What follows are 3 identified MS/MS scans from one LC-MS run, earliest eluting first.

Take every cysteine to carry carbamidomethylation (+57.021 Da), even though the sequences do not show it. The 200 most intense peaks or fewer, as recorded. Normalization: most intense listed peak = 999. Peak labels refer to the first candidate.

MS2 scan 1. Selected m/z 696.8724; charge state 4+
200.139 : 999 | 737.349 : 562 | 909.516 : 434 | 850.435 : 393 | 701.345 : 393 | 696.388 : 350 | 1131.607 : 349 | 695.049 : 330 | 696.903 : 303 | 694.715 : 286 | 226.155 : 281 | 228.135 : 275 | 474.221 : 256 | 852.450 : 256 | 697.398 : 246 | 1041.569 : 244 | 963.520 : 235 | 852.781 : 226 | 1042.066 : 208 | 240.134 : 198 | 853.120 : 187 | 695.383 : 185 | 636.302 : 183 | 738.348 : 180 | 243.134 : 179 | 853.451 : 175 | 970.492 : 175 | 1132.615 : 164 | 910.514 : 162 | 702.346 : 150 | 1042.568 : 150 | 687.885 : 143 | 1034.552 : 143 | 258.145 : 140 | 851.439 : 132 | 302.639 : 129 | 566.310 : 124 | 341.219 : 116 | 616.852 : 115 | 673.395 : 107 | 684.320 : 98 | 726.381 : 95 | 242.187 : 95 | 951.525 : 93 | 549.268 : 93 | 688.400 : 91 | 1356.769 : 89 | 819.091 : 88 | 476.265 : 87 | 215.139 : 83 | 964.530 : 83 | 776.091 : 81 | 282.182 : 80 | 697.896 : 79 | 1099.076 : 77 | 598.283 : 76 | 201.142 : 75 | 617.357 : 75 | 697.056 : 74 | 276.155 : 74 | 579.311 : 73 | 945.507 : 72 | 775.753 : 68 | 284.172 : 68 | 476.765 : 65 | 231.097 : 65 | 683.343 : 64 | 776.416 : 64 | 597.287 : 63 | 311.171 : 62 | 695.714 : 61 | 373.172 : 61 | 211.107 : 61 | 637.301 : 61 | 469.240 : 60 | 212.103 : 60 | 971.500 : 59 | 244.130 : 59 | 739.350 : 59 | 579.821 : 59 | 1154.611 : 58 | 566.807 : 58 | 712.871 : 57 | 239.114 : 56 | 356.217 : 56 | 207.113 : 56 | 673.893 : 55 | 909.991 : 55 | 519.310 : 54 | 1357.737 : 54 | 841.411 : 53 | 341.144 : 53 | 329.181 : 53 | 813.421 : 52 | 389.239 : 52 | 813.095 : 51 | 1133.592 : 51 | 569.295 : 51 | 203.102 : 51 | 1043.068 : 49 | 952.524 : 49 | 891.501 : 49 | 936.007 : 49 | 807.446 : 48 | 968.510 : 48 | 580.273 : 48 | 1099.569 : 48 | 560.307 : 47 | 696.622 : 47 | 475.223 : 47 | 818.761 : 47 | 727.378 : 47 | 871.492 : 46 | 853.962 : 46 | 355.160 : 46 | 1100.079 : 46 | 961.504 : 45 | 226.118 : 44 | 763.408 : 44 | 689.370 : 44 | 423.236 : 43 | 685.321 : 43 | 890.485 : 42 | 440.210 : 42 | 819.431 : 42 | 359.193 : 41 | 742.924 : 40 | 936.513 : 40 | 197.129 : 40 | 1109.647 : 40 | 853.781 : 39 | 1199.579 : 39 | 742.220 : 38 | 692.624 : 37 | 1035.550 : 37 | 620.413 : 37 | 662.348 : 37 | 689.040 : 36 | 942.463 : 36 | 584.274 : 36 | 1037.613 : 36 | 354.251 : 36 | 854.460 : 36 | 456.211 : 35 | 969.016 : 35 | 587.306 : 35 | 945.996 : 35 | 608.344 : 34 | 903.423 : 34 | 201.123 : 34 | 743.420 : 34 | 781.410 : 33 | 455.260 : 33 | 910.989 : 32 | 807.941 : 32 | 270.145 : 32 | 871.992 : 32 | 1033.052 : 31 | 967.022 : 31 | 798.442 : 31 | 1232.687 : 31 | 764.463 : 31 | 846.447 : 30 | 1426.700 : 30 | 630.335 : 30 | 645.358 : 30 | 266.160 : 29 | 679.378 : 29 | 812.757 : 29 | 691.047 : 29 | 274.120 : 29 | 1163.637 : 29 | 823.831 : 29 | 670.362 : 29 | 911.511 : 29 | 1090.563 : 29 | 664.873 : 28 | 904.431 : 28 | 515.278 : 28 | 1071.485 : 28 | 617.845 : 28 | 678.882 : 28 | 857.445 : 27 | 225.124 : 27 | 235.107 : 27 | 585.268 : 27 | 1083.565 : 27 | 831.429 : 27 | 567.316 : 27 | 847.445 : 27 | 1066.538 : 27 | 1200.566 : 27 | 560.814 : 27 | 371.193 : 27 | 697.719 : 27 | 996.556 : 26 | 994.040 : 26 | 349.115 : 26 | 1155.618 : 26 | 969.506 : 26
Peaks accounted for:
ion	m/z
y2 +EK	276.155
y3 +L	389.239
y4 +C	549.268
y5 +S	636.302
y6 +T	737.349
y7 +I	850.435
y8 +L	963.520
y9 +A	1034.552
y10 +P	1131.607
y10++	566.310
y12 +PK	1356.769
y12++	678.882
y13++ +K	742.924
y14++ +E	807.446
y15++ +K	871.492
y16++ +E	936.007
y18++ +PN	1041.569
y18+++	694.715
y19++ +D	1099.076
y20+++ +K	775.753
y21+++ +E	818.761
y22+++ +T	852.450
b2 +NL	228.135
b3 +T	329.181
b6 +EKD	701.345
b12	1426.700
b17++	967.022
y2-H2O	258.145
y8-H2O	945.507
y12-NH3++	670.362
y14-H2O++	798.442
y18-NH3++	1033.052
y19-NH3++	1090.563
y20-NH3++	1154.611
b2-NH3	211.107
b3-H2O	311.171
b4-H2O	440.210
b5-NH3	569.295
b6-H2O	683.343
b6-NH3	684.320
a2	200.139
int LT-H2O	197.129
int TE-CO	203.102
int PN	212.103
int LT	215.139
int LE-H2O	225.124
int KP	226.155
int TE	231.097
int LE	243.134
int KD	244.130
int CL	274.120
int PAL	282.182
int PNE	341.144
int TSC	349.115
int KPK	354.251
int EKD-H2O	355.160
int TEK	359.193
int EKD	373.172
int PNEK	469.240
int TEKD	474.221
int EKEK	515.278
int PNEKE	598.283
int PKPALI	620.413
int PNEKEK	726.381
a2 M+1	201.142
int TEKD M+1	475.223
y10++ M+1	566.807
y5 M+1	637.301
y12++ M+1	679.378
b6-NH3 M+1	685.321
y18+++ M+1	695.049
y18+++ M+2	695.383
y18+++ M+3	695.714
b6 M+1	702.346
int PNEKEK M+1	727.378
y6 M+1	738.348
y6 M+2	739.350
y13++ M+1	743.420
y20+++ M+1	776.091
y14++ M+1	807.941
y21+++ M+1	819.091
y21+++ M+2	819.431
y7 M+1	851.439
y22+++ M+1	852.781
y22+++ M+2	853.120
y22+++ M+3	853.451
y15++ M+1	871.992
y16++ M+1	936.513
y8 M+1	964.530
y9 M+1	1035.550
y18++ M+1	1042.066
y18++ M+2	1042.568
y18++ M+3	1043.068
y19++ M+1	1099.569
y19++ M+2	1100.079
y10 M+1	1132.615
What it could be:
* NLTEKDPNEKEKPKPALITSCLEK picked at isotope +2 (99%)
Modifications: only the fixed ones
Monoisotopic mass: 2781.4582 Da
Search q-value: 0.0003

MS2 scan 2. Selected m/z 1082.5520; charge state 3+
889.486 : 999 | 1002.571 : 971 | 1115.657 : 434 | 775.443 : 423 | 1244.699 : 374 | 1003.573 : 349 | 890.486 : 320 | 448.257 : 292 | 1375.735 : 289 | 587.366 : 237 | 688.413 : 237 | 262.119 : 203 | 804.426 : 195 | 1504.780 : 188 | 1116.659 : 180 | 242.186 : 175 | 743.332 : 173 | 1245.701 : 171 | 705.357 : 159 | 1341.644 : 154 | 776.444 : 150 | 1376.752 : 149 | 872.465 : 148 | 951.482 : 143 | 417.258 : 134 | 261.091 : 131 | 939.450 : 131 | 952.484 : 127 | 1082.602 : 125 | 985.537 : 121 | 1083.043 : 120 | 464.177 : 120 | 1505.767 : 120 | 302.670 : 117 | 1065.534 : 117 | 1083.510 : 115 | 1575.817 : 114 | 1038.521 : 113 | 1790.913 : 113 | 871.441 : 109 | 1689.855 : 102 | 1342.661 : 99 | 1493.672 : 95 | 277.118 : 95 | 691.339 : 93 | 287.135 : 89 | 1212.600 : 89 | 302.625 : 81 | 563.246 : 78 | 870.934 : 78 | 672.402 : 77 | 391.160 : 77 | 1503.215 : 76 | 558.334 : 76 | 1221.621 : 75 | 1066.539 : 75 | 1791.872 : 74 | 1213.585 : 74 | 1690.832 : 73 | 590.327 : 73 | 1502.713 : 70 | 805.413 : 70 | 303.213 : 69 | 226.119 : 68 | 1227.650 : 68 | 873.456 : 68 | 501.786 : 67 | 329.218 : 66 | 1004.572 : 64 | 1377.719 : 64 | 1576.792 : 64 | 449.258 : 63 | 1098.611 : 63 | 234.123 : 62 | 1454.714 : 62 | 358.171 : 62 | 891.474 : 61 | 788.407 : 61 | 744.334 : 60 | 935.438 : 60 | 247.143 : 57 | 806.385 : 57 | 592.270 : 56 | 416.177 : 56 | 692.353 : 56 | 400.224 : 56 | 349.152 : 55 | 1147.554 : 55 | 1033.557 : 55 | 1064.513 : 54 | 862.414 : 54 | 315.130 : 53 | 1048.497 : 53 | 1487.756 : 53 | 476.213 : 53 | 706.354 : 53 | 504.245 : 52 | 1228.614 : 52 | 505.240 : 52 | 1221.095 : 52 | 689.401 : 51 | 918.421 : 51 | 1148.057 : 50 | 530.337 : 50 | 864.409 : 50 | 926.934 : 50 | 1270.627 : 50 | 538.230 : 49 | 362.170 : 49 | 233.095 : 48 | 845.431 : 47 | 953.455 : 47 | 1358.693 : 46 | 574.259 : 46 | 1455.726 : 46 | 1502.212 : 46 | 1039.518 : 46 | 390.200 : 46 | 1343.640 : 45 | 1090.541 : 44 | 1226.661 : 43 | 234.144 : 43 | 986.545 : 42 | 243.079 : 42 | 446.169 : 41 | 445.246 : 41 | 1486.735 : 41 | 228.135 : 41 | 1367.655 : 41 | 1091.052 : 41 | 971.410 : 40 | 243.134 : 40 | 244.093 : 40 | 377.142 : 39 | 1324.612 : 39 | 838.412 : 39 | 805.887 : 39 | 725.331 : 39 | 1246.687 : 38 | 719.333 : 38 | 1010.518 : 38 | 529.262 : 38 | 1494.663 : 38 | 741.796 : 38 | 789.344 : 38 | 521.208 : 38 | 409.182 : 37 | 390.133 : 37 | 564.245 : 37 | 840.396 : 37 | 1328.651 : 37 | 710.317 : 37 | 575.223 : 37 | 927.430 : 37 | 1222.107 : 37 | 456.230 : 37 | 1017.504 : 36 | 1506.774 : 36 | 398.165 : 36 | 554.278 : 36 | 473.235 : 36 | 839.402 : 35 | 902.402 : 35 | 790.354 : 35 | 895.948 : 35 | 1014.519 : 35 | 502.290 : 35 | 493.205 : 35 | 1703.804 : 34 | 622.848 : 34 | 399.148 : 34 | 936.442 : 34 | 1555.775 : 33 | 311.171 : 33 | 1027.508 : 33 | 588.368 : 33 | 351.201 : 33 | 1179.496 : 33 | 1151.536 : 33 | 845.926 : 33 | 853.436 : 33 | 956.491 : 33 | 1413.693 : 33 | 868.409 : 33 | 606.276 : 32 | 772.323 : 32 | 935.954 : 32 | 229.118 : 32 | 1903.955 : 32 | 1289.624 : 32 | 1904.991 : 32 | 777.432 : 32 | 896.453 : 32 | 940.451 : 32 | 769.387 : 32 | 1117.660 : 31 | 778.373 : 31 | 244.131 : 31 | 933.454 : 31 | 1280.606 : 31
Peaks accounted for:
ion	m/z
y2 +KR	303.213
y3 +N	417.258
y4 +L	530.337
y5 +G	587.366
y6 +T	688.413
y7 +S	775.443
y8 +N	889.486
y8++	445.246
y9 +L	1002.571
y9++	501.786
y10 +I	1115.657
y10++	558.334
y11 +E	1244.699
y11++	622.848
y12 +M	1375.735
y13 +E	1504.780
y14 +A	1575.817
y14++	788.407
y15 +N	1689.855
y15++	845.431
y16 +T	1790.913
y16++	895.948
y17 +L	1903.955
y19++ +FE	1090.541
y20++ +N	1147.554
y21++ +F	1221.095
y22++ +V	1270.627
y26++	1502.212
b2 +IK	242.186
b3 +S	329.218
b5 +NF	590.327
b6 +D	705.357
b7 +V	804.426
b8 +F	951.482
b9 +N	1065.534
b10 +F	1212.600
b11 +E	1341.644
b12 +L	1454.714
b13 +T	1555.775
b15++ +NA	870.934
b16++ +E	935.438
y3-NH3	400.224
y8-NH3	872.465
y9-NH3	985.537
y10-NH3	1098.611
y11-H2O	1226.661
y11-NH3	1227.650
y12-NH3	1358.693
y13-NH3	1487.756
b9-NH3	1048.497
b11-NH3	1324.612
b13-H2O++	769.387
b15-NH3++	862.414
b16-NH3++	926.934
int LN	228.135
int EM-CO	233.095
int NF-CO	234.123
int EM-H2O	243.079
int EL	243.134
int VF	247.143
int EM	261.091
int NF	262.119
int FE	277.118
int TNA	287.135
int NAE	315.130
int SNF	349.152
int FDV	362.170
int NFD	377.142
int EME	390.133
int FEL	390.200
int NFE	391.160
int TNAE	416.177
int NAEM	446.169
int SNFD	464.177
int NFDV	476.213
int NFEL	504.245
int FNFE	538.230
y9++ M+1	502.290
y5 M+1	588.368
b6 M+1	706.354
y7 M+1	776.444
y15++ M+1	845.926
b15++ M+1	871.441
y8 M+1	890.486
y16++ M+1	896.453
b16-NH3++ M+1	927.430
b8 M+1	952.484
y9-NH3 M+1	986.545
y9 M+1	1003.573
y9 M+2	1004.572
b9 M+1	1066.539
y10 M+1	1116.659
y10 M+2	1117.660
y20++ M+1	1148.057
y11 M+1	1245.701
b12 M+1	1455.726
y26++ M+1	1502.713
y26++ M+2	1503.215
What it could be:
* IKSNFDVFNFELTNAEMEILNSTGLNKR picked at isotope +1 (99%)
Modifications: none
Monoisotopic mass: 3243.6234 Da
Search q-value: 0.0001

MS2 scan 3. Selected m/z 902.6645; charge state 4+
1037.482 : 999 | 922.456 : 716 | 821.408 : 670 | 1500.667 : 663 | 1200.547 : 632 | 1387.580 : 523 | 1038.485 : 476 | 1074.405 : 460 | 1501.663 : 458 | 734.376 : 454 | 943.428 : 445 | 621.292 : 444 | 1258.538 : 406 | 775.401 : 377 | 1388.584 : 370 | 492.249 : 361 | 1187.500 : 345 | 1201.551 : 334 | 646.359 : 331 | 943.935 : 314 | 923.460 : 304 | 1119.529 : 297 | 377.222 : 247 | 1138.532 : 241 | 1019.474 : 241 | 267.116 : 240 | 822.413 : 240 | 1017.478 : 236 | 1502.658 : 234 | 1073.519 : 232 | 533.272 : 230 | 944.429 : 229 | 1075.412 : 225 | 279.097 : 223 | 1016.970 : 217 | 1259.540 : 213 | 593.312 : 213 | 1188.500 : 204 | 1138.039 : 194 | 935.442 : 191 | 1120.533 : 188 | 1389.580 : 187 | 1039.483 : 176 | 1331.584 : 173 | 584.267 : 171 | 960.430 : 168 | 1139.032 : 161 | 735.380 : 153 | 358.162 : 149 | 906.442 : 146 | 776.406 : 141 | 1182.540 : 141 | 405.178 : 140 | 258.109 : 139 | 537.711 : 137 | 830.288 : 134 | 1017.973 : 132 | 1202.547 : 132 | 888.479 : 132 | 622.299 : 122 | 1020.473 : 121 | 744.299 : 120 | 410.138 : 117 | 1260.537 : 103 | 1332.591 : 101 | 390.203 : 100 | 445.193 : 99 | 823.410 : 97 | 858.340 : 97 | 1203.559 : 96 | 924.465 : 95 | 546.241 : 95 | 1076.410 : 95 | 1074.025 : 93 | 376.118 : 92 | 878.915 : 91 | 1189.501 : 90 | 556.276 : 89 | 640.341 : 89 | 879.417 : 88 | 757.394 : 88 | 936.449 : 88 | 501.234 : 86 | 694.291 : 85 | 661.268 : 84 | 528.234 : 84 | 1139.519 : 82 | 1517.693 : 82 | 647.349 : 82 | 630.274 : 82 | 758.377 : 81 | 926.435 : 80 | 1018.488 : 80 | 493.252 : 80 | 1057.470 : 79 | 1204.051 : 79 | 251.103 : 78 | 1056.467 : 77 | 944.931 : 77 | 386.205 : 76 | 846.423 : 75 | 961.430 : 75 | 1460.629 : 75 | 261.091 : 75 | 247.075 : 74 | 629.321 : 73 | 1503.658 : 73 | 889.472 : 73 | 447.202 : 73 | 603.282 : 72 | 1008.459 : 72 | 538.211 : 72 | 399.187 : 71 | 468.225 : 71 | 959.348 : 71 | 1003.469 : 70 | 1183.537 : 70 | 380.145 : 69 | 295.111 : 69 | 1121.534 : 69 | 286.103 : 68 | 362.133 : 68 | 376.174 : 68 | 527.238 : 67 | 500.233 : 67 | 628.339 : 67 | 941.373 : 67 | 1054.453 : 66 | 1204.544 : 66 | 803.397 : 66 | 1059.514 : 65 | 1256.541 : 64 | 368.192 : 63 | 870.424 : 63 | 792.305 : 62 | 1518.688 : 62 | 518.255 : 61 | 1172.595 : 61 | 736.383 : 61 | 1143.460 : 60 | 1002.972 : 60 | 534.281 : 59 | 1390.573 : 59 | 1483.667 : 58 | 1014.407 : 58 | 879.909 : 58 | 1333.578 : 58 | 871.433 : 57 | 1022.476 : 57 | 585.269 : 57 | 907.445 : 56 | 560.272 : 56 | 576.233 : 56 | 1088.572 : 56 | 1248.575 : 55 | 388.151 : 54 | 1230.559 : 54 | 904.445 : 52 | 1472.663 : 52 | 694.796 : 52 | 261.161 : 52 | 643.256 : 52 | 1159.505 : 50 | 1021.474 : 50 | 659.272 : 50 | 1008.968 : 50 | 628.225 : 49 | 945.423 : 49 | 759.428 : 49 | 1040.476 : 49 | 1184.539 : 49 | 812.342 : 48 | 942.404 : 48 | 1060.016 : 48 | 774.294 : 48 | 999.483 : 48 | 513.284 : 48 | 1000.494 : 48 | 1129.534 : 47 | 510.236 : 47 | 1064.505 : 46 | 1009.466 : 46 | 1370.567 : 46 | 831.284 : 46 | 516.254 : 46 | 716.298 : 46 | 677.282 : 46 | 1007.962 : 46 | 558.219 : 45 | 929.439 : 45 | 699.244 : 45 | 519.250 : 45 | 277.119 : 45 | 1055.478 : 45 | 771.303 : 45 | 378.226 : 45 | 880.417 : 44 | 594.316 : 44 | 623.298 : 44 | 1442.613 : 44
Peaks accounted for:
ion	m/z
y3 +MVK	377.222
y4 +D	492.249
y5 +E	621.292
y6 +L	734.376
y7 +S	821.408
y8 +T	922.456
y9 +D	1037.482
y9++	519.250
y10 +Y	1200.547
y11 +M	1331.584
y12 +E	1460.629
b3 +MIM	376.174
b5 +AH	584.267
b6 +C	744.299
b7 +N	858.340
b9++ +TD	537.711
b10 +L	1187.500
b11 +A	1258.538
b12 +E	1387.580
b12++	694.291
b13 +I	1500.667
b15++ +KQ	878.915
b16++ +E	943.428
b17++ +F	1016.970
b18++ +L	1073.519
b19++ +E	1138.039
y5-H2O	603.282
y7-H2O	803.397
y8-H2O	904.445
y9-H2O	1019.474
y9-H2O++	510.236
y10-H2O	1182.540
y12-H2O	1442.613
b3-H2O	358.162
b8-H2O	941.373
b17-H2O++	1007.962
b17-NH3++	1008.459
b18-H2O++	1064.505
a5	556.276
a10	1159.505
a13	1472.663
precursor+++	1202.547
int DM	247.075
int YD-CO	251.103
int QE	258.109
int EM	261.091
int FL	261.161
int MY-CO	267.116
int EF	277.119
int YD	279.097
int MY	295.111
int YDT-H2O	362.133
int KQE-H2O	368.192
int EDM	376.118
int YDT	380.145
int KQE	386.205
int EFL	390.203
int QEF	405.178
int MYD	410.138
int SLED	445.193
int KQEF	533.272
y3 M+1	378.226
y4 M+1	493.252
int KQEF M+1	534.281
b9++ M+1	538.211
b5 M+1	585.269
y5 M+1	622.299
y5 M+2	623.298
b12++ M+1	694.796
y6 M+1	735.380
y6 M+2	736.383
y7 M+1	822.413
y7 M+2	823.410
b15++ M+1	879.417
y8 M+1	923.460
y8 M+2	924.465
b16++ M+1	943.935
b16++ M+2	944.429
b16++ M+3	944.931
b17-NH3++ M+1	1008.968
b17-NH3++ M+2	1009.466
b17++ M+1	1017.478
b17++ M+2	1017.973
y9-H2O M+1	1020.473
y9-H2O M+2	1021.474
y9-H2O M+3	1022.476
y9 M+1	1038.485
y9 M+2	1039.483
b18++ M+1	1074.025
b19++ M+1	1138.532
b19++ M+2	1139.032
y10-H2O M+1	1183.537
y10-H2O M+2	1184.539
b10 M+1	1188.500
b10 M+2	1189.501
y10 M+1	1201.551
b11 M+1	1259.540
b11 M+2	1260.537
y11 M+1	1332.591
b12 M+1	1388.584
b12 M+2	1389.580
b12 M+3	1390.573
b13 M+1	1501.663
b13 M+2	1502.658
b13 M+3	1503.658
What it could be:
* MIMAHCNTDLAEIKQEFLEMYDTSLEDMVK picked at isotope +2 (99%)
Modifications: only the fixed ones
Monoisotopic mass: 3604.6268 Da
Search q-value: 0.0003

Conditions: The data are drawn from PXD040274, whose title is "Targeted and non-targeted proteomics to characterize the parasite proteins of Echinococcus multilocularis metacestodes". The sample is from Echinococcus multilocularis. Proteins were digested with trypsin. Fragmentation was carried out by HCD.